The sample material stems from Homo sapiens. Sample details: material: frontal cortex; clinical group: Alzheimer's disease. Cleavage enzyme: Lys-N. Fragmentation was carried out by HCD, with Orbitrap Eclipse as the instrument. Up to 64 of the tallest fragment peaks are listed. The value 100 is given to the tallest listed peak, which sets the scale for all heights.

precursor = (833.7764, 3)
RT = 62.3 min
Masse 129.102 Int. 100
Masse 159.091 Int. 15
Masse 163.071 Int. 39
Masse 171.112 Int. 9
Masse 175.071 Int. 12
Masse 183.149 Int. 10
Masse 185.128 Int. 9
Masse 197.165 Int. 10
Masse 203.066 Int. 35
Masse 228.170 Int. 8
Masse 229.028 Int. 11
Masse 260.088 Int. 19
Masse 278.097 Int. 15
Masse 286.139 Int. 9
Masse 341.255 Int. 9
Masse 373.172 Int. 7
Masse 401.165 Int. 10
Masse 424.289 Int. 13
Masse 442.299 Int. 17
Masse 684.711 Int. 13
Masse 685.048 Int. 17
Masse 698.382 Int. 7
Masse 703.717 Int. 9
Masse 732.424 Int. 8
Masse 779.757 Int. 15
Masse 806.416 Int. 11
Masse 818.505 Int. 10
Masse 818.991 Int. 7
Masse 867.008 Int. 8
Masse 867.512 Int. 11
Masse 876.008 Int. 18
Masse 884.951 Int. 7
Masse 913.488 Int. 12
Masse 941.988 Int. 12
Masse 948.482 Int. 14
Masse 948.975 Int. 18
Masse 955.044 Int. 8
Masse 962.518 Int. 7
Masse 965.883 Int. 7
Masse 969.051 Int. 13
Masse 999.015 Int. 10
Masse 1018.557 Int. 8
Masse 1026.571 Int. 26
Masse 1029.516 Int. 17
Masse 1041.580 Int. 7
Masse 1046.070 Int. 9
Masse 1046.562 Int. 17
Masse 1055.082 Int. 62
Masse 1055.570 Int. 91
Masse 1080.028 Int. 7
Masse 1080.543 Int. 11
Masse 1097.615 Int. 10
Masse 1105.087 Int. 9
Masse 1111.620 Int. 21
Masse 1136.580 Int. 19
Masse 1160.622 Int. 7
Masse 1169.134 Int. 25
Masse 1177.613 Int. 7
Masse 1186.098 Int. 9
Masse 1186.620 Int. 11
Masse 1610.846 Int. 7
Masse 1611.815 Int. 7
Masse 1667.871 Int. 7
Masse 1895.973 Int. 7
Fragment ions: 163.07 (y2); 278.10 (y3); 1029.52 (y19++); 1080.03 (y20++); 1136.58 (y21++); 1186.10 (y22++); 228.17 (b2); 341.26 (b3); 442.30 (b4); 732.42 (b13++); 876.01 (b16++); 969.05 (b17++); 1026.57 (b18++); 1055.08 (b19++); 1111.62 (b20++); 1169.13 (b21++); 260.09 (y3-H2O); 373.17 (y4-H2O); 1177.61 (y22-NH3++); 424.29 (b4-H2O); 867.01 (b16-H2O++); 867.51 (b16-NH3++); 1046.07 (b19-H2O++); 1046.56 (b19-NH3++); 1160.62 (b21-NH3++); 171.11 (int GL); 175.07 (int DS-CO); 203.07 (int DS); 286.14 (int PTS); 401.17 (int DGLD); 159.09 (imm W)
Ranked matches:
1) KVLTPTQVKNRPTSISWDGLDSG: 99%
Modifications: none | Explained intensity: 50% | Cleavages seen: 11 of 22 | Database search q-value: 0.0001 | Taxon: Homo sapiens | Precursor neutral mass: 2498.307 Da